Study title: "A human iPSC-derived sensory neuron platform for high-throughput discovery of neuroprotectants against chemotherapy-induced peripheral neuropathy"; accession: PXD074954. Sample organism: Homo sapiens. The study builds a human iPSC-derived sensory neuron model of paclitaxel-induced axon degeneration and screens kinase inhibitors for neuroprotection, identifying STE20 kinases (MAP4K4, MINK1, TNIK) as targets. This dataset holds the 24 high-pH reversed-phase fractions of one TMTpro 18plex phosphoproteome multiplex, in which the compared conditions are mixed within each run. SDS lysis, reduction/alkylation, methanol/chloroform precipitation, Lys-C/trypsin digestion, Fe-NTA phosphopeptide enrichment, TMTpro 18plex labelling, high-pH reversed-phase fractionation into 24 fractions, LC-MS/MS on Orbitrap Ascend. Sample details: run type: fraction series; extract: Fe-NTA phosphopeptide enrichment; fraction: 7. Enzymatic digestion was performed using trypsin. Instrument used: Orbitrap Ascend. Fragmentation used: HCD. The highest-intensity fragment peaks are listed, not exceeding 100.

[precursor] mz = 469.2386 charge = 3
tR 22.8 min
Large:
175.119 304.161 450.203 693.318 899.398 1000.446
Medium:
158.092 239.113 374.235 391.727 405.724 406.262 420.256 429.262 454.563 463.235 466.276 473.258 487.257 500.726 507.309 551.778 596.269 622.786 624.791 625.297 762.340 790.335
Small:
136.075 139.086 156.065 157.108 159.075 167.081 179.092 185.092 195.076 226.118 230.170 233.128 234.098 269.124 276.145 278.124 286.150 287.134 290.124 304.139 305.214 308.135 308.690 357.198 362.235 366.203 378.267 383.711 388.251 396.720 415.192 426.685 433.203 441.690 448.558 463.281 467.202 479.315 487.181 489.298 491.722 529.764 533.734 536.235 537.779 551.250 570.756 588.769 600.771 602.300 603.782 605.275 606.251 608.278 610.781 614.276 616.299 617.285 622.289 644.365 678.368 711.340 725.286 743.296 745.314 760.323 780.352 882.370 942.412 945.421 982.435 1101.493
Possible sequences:
1) [TMTpro]-TTHS[Dehydrated]PYEER (fairly confident, 90%)
PTMs: a TMTpro tag on the N-terminus and dehydration on S4; Explained intensity: 62%; Bonds covered: 8 of 8; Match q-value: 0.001; Order not shown by the fragments: none
Peak labels: 175.12 is y1, 304.16 is y2, 433.20 is y3, 596.27 is y4, 693.32 is y5, 762.34 is y6, 899.40 is y7, 450.20 is y7(2+), 1000.45 is y8, 500.73 is y8(2+), 406.26 is b1, 507.31 is b2, 644.37 is b3, 357.20 is b4(2+), 405.72 is b5(2+), 487.26 is b6(2+), 551.78 is b7(2+), 616.30 is b8(2+), 157.11 is y1-H2O, 158.09 is y1-NH3, 286.15 is y2-H2O, 287.13 is y2-NH3, 415.19 is y3-H2O, 290.12 is y4-NH3(2+), 745.31 is y6-NH3, 882.37 is y7-NH3, 441.69 is y7-NH3(2+), 982.44 is y8-H2O, 491.72 is y8-H2O(2+), 489.30 is b2-H2O, 396.72 is b5-H2O(2+), 378.27 is a1, 479.32 is a2, 463.24 is p-H2O(3+), 139.09 is int(S[Dehydrated]P-CO), 167.08 is int(S[Dehydrated]P), 239.11 is int(TH), 304.14 is int(HS[Dehydrated]P), 308.14 is int(THS[Dehydrated]), 467.20 is int(HS[Dehydrated]PY), 136.08 is imm. Y, 305.21 is whole tag